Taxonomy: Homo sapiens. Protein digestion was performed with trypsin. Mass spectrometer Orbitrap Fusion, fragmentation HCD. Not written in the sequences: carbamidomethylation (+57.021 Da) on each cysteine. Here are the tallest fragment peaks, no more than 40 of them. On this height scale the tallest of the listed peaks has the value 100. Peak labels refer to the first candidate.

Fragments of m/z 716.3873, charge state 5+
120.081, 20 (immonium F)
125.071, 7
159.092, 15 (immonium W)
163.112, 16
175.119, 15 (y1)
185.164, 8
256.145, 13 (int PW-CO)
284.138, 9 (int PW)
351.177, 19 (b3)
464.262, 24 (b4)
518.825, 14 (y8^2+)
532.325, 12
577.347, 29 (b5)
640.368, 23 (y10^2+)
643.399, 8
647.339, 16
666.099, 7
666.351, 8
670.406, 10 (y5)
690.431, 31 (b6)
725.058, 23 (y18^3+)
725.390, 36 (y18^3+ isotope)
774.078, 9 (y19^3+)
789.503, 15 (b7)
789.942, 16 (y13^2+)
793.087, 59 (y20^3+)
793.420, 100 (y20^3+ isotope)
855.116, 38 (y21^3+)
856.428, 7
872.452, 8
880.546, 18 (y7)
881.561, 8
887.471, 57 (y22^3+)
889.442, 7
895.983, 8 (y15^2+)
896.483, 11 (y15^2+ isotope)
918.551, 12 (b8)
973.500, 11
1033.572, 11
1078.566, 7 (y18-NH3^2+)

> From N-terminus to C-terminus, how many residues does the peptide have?
The peptide is 30 residues long.

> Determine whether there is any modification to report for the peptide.
No modifications to list.

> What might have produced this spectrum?
VNHLILVEPWGFPERPDLADQDRPIPVWIR (99%)